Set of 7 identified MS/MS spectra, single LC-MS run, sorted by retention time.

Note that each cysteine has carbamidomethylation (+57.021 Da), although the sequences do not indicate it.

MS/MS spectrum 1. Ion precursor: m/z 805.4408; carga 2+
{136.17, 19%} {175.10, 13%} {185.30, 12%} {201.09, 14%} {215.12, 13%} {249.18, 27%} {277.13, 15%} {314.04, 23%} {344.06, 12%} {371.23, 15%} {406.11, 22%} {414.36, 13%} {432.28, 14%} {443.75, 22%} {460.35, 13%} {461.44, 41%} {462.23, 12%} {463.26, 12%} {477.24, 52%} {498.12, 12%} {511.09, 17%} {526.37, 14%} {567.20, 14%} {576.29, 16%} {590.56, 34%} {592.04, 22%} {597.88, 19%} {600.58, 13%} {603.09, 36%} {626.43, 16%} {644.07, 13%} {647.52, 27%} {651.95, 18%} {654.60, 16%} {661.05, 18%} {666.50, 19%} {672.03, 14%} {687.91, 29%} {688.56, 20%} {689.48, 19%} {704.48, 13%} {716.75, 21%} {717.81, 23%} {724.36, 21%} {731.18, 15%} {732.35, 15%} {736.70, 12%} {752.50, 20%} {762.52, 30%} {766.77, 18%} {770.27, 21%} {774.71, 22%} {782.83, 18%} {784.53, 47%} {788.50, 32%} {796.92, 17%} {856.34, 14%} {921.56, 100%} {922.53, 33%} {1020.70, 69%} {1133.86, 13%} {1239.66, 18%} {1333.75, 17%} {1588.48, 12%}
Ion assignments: 175.10: y1+ +R | 371.23: y3+ +PV | 784.53: y8+ | 921.56: y9+ +H | 461.44: y9++ | 1020.70: y10+ +V | 511.09: y10++ | 1133.86: y11+ +L | 603.09: y12++ +A | 1333.75: y13+ +E | 277.13: b2+ +YI | 406.11: b3+ +E | 477.24: b4+ +A | 590.56: b5+ +L | 1239.66: b12+ | 249.18: a2+ | 922.53: y9+ isotope
Candidates: {"YIEALVHGEGVAPVR": "very high"}
Modified residues: none
Chemical formula: C73H116N20O21
Matched intensity: 41%
Precursor neutral mass: 1608.867 Da

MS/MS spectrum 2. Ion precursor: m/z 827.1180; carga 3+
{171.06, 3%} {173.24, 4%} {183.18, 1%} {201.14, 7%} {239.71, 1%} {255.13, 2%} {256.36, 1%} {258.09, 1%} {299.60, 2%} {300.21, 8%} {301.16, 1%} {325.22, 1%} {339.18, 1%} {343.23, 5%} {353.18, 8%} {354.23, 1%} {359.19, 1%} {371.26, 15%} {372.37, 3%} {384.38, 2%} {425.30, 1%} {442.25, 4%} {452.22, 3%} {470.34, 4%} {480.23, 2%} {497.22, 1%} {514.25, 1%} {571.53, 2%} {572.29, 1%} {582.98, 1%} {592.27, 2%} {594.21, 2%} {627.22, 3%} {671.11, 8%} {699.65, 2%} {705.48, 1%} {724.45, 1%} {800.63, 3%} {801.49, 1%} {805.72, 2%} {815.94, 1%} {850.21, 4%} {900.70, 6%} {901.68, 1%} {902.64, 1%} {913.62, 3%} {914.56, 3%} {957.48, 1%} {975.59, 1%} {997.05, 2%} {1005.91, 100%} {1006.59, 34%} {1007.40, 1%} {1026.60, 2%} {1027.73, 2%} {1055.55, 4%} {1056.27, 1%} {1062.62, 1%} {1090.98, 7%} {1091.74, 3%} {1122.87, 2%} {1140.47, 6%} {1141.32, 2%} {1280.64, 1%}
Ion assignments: 850.21: y16++ | 900.70: y17++ +T | 1005.91: y19++ +PI | 671.11: y19+++ | 1055.55: y20++ +V | 1090.98: y21++ +A | 1140.47: y22++ +V | 201.14: b2+ +SL | 300.21: b3+ +V | 371.26: b4+ +A | 353.18: b4-H2O+ | 452.22: b5-H2O+ | 173.24: a2+ | 343.23: a4+ | 442.25: a5+ | 354.23: b4-H2O+ isotope | 372.37: b4+ isotope
Candidates: {"SLVAVPITGQMAARPAEEVAEIAR": "high"}
Modified residues: none
Chemical formula: C107H183N31O34S
Matched intensity: 64%
Precursor neutral mass: 2478.332 Da

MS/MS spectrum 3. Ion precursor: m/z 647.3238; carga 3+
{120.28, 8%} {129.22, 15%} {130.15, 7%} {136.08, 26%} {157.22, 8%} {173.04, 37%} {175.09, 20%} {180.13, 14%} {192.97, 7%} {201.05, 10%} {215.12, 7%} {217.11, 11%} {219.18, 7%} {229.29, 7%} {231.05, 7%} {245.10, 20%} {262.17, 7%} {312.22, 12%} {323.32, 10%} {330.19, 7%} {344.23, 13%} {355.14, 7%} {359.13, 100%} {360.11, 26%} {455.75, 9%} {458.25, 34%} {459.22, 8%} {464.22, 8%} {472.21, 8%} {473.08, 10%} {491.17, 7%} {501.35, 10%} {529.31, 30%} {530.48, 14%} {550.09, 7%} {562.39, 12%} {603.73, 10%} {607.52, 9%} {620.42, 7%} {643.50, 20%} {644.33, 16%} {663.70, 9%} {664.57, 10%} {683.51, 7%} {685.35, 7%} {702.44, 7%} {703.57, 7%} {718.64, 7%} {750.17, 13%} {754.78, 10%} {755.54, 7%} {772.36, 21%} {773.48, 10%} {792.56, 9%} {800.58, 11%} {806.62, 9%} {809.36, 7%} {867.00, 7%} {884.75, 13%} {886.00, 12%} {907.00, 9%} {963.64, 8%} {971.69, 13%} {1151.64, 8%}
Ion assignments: 175.09: y1+ +R | 262.17: y2+ +S | 359.13: y3+ +P | 180.13: y3++ | 458.25: y4+ +V | 529.31: y5+ +A | 772.36: y7+ +EN | 201.05: b4++ | 245.10: y2-NH3+ | 136.08: Y immonium | 360.11: y3+ isotope | 459.22: y4+ isotope | 530.48: y5+ isotope | 773.48: y7+ isotope
Candidates: {"GVPFVFATGYEENAVPSR": "very high"}
Modified residues: none
Chemical formula: C89H130N22O27
Matched intensity: 41%
Precursor neutral mass: 1938.950 Da

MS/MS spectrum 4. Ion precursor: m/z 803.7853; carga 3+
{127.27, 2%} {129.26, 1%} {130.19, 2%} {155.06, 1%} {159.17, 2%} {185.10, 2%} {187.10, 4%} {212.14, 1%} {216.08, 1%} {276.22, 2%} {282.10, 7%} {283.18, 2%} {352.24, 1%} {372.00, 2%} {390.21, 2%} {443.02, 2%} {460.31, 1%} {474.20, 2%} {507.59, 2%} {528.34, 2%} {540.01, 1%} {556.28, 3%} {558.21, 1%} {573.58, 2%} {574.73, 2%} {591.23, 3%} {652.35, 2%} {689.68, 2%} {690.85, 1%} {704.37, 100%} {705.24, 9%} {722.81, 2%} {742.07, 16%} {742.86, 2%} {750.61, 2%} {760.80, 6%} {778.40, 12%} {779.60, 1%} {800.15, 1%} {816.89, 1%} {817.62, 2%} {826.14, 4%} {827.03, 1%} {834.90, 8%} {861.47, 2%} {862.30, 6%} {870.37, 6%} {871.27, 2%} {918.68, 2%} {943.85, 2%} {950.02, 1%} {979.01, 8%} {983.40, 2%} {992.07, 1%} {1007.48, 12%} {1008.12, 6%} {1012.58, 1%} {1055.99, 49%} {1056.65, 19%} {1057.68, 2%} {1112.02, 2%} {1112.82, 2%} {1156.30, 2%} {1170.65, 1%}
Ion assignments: 276.22: y2+ +EK | 591.23: y5+ +MAL | 704.37: y6+ +I | 817.62: y7+ +L | 778.40: y14++ | 834.90: y15++ +I | 870.37: y16++ +A | 979.01: y18++ +GC | 1007.48: y19++ +G | 1055.99: y20++ +P | 1112.02: y21++ +L | 187.10: b2+ +VS | 282.10: b3-H2O+ | 742.07: y21+++ or b8+ | 705.24: y6+ isotope
Candidates: {"VSLPGGCAIGTRPVNLLIMALEK": "very high"}
Modified residues: only the fixed ones
Chemical formula: C106H185N29O30S2
Matched intensity: 68%
Precursor neutral mass: 2408.334 Da

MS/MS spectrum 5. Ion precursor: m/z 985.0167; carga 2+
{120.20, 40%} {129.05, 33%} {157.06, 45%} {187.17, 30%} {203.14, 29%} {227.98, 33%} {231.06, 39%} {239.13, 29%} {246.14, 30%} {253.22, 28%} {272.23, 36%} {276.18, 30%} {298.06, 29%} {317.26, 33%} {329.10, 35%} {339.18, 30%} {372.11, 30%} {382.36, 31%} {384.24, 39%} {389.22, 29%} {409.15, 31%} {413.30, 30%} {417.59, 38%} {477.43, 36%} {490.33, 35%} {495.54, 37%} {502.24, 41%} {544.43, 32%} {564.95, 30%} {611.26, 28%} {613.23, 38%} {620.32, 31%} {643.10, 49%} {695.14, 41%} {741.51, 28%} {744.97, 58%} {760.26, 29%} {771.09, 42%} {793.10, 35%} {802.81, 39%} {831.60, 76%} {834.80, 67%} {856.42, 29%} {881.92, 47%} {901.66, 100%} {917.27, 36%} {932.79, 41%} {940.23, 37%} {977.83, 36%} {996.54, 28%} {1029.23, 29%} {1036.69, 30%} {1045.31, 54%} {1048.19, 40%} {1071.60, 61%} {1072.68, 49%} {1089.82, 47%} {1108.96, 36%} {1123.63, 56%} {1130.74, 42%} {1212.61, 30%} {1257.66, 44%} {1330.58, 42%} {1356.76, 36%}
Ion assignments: 246.14: y2+ +AR | 490.33: y4+ +ED | 901.66: y8+ | 1071.60: y10+ +GL | 1257.66: y12+ +DA | 1356.76: y13+ +V | 298.06: b3+ +ALL | 613.23: b6+ +GEE | 996.54: y9-H2O+ | 157.06: a2+ or y1-H2O+ | 1072.68: y10+ isotope
Candidates: {"ALLGEEVDAGLAQLVEDAR": "high"}
Modified residues: none
Chemical formula: C84H141N23O31
Matched intensity: 20%
Precursor neutral mass: 1968.019 Da

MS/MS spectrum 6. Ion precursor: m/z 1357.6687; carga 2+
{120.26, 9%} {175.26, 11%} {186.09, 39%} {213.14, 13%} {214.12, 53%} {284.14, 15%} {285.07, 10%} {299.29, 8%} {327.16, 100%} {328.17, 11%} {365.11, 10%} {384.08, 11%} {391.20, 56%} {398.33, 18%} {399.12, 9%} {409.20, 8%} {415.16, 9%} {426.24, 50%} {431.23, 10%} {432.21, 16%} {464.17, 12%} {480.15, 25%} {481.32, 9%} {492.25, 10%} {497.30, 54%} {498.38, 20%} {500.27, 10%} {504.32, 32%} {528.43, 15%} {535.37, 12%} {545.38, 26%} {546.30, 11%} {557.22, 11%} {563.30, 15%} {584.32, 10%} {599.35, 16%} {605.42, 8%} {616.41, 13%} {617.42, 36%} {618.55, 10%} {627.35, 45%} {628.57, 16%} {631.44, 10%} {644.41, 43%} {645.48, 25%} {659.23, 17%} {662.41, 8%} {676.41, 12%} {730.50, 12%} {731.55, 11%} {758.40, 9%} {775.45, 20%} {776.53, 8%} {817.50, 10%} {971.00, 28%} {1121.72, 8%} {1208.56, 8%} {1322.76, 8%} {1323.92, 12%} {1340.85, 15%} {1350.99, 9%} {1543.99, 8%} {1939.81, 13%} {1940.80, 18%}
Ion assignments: 175.26: y1+ +R | 391.20: y3+ +SE | 504.32: y4+ +L | 617.42: y5+ +L | 730.50: y6+ +I | 817.50: y7+ +S | 1208.56: y10+ +FED | 1322.76: y11+ +N | 1939.81: y16+ | 214.12: b2+ +NV | 327.16: b3+ +L | 426.24: b4+ +V | 497.30: b5+ +A | 644.41: b6+ +F | 775.45: b7+ +M | 599.35: y5-H2O+ | 409.20: b4-NH3+ | 480.15: b5-NH3+ | 627.35: b6-NH3+ | 758.40: b7-NH3+ | 186.09: a2+ | 299.29: a3+ | 398.33: a4+ | 616.41: a6+ | 481.32: b5-NH3+ isotope | 498.38: b5+ isotope | 618.55: y5+ isotope | 776.53: b7+ isotope | 1940.80: y16+ isotope
Candidates: {"NVLVAFMPWNGYNFEDSILLSER": "very high"}
Modified residues: none
Chemical formula: C125H184N30O36S
Matched intensity: 63%
Precursor neutral mass: 2713.323 Da

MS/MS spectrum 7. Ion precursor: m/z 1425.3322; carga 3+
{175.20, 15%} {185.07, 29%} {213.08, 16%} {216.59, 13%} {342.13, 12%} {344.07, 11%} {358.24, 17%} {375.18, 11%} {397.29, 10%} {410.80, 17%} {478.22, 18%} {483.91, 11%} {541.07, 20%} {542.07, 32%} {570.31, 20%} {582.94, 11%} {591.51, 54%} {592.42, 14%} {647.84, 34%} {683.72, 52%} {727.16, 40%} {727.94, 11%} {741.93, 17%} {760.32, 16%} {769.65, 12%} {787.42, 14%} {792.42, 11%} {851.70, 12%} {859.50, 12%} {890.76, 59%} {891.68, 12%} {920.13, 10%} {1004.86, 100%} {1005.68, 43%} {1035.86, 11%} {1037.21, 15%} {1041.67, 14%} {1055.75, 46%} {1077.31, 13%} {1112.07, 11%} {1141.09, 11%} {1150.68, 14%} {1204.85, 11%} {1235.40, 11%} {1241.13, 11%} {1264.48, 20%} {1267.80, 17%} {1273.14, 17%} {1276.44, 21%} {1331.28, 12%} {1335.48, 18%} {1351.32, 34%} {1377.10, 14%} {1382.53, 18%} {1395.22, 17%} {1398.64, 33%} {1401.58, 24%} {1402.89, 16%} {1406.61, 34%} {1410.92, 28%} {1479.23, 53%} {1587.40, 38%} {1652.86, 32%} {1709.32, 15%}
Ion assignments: 175.20: y1+ +R | 478.22: y3+ +FR | 483.91: y7++ | 541.07: y8++ +N | 591.51: y9++ +T | 647.84: y10++ +I | 683.72: y11++ +A | 727.16: y12++ +S | 792.42: y13++ +M | 890.76: y15++ +PV | 1004.86: y17++ +PM | 1406.61: y25++ | 213.08: b2+ +LV | 342.13: b3+ +E | 570.31: b5+ +DL | 859.50: b7+ +CE | 1402.89: b26-H2O++ | 185.07: a2+
Candidates: {"LVEDLCEIMTDGSLCAMGGLTPMPVMSAITNFPEDFRR": "high"}
Modified residues: only the fixed ones
Chemical formula: C182H293N47O59S6
Matched intensity: 39%
Precursor neutral mass: 4272.975 Da

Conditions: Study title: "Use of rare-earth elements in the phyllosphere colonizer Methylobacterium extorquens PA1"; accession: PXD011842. Taxon: Methylorubrum extorquens PA1. The sample: strain: PA1; material: bacterial cells. Protein digestion was performed with trypsin. Tandem mass spectra were obtained on Orbitrap Fusion by means of HCD fragmentation. Fragments were measured at unit resolution, so match them within 0.5 m/z.